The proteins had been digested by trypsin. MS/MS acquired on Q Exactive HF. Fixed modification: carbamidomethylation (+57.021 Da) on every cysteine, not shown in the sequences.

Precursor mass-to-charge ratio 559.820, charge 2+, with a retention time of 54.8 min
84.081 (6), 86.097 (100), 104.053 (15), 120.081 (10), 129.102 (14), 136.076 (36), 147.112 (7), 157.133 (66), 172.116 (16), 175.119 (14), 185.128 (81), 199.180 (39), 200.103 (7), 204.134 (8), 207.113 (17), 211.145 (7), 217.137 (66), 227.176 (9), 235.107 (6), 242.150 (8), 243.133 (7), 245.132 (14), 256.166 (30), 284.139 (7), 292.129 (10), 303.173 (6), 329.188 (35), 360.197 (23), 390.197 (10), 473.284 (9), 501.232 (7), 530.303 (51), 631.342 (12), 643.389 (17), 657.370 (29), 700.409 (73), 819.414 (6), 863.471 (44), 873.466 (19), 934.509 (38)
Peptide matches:
1. ALAYGLGIGGAR: confident, 99%
Calculated monoisotopic mass: 1117.6244 Da | Matched intensity: 63% | Bonds covered: 9 of 11 | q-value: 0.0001 | Observed mass: 1117.625 Da | Residues whose order the peaks leave open: A1-L2, G10-A11
Annotation:
- 86.10: imm L/I
- 136.08: imm Y
- 157.13: a2+
- 175.12: y1+
- 185.13: b2+
- 207.11: int AY-CO
- 235.11: int AY
- 256.17: b3+
- 292.13: int AYG
- 303.17: y3+
- 360.20: y4+
- 473.28: y5+
- 530.30: y6+
- 643.39: y7+
- 700.41: y8+
- 863.47: y9+
- 934.51: y10+